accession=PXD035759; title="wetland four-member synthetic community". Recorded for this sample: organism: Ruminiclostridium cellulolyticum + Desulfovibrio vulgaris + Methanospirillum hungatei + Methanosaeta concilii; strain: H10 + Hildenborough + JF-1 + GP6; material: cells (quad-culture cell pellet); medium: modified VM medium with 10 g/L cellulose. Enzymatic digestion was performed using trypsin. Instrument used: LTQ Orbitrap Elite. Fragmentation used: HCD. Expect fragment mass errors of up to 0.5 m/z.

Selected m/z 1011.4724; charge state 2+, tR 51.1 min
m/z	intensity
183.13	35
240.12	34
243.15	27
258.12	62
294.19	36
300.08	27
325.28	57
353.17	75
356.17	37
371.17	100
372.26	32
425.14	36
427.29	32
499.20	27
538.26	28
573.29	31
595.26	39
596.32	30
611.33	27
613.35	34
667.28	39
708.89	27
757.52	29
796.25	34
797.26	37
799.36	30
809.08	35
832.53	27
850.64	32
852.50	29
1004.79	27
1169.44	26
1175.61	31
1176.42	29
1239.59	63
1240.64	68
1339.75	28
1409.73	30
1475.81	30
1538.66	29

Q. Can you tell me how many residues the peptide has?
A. 17 residues in total.

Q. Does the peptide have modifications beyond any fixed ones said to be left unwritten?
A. Yes. Modification(s): oxidation on M16.

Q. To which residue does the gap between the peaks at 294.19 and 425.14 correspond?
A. Taking the difference yields 130.95, in agreement with methionine (M), residue mass 131.04.

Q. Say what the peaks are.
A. 294.19 [y2 +M[+15.9949]K] | 425.14 [y3 +M] | 538.26 [y4 +L] | 667.28 [y5 +E] | 796.25 [y6 +E] | 1239.59 [y10] | 1409.73 [y12 +AV] | 1538.66 [y13 +E] | 258.12 [b2 +EQ] | 371.17 [b3 +L] | 613.35 [b5 +LE] | 611.33 [y10-H2O++] | 240.12 [b2-H2O] | 353.17 [b3-H2O] | 595.26 [b5-H2O] | 372.26 [b3 M+1]

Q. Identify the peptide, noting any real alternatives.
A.
1. EQLLEAVAEQDEELMM[+15.9949]K (95%)
2. EQLLEAVAEQDEELM[+15.9949]MK (5%)
The site of the modification is ambiguous.

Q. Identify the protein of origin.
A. Elongation factor G (fusA, B8I5N7, Ruminiclostridium cellulolyticum), residues 212 to 228.

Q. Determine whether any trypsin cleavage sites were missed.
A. No.

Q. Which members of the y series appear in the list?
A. y2, y3, y4, y5, y6, y10, y12 and y13.